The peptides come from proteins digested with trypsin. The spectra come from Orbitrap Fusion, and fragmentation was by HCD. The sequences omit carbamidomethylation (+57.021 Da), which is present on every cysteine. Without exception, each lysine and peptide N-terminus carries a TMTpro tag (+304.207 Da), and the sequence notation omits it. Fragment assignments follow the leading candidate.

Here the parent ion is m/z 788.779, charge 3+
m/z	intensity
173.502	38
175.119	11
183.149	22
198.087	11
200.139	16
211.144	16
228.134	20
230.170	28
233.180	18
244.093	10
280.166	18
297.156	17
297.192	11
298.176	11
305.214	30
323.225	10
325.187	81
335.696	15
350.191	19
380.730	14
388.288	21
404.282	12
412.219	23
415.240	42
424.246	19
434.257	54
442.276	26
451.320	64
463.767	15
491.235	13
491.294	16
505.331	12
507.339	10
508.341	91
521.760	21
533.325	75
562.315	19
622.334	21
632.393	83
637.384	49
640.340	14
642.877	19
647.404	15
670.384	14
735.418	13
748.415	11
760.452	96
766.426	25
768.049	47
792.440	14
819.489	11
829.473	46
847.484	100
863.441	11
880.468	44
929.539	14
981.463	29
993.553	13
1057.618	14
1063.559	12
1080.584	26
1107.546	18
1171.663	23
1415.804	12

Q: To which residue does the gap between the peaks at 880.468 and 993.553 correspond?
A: The interval measures 113.085 and matches leucine or isoleucine (L/I), residue mass 113.084.

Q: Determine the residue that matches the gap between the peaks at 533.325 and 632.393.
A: A difference of 99.068 is observed; it matches valine (V), residue mass 99.068.

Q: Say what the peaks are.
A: [(451.320, "y1 +K"), (508.341, "y2 +G"), (637.384, "y3 +E"), (766.426, "y4 +E"), (880.468, "y5 +N"), (993.553, "y6 +L"), (1080.584, "y7 +S"), (434.257, "b1 +E"), (533.325, "b2 +V"), (632.393, "b3 +V"), (760.452, "b4 +Q"), (847.484, "b5 +S"), (1057.618, "b7 +PL"), (1171.663, "b8 +N"), (748.415, "y4-H2O"), (863.441, "y5-NH3"), (1063.559, "y7-NH3"), (829.473, "b5-H2O"), (505.331, "a2"), (819.489, "a5"), (183.149, "int(PL-CO)"), (200.139, "int(VQ-CO)"), (211.144, "int(PL)"), (228.134, "int(VQ)"), (244.093, "int(NE)"), (280.166, "int(SPL-H2O)"), (298.176, "int(SPL)"), (325.187, "int(PLN)"), (412.219, "int(VQSP)"), (305.214, "cleaved tag")]

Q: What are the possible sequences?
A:
1. EVVQSPLNISLNEEGK (0.99)

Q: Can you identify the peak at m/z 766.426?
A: What appears at m/z 766.426 is y4, namely the last 4 residues (EEGK), charge 1+.

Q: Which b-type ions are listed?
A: b1, b2, b3, b4, b5, b7 and b8.

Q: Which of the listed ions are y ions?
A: y1, y2, y3, y4, y5, y6 and y7.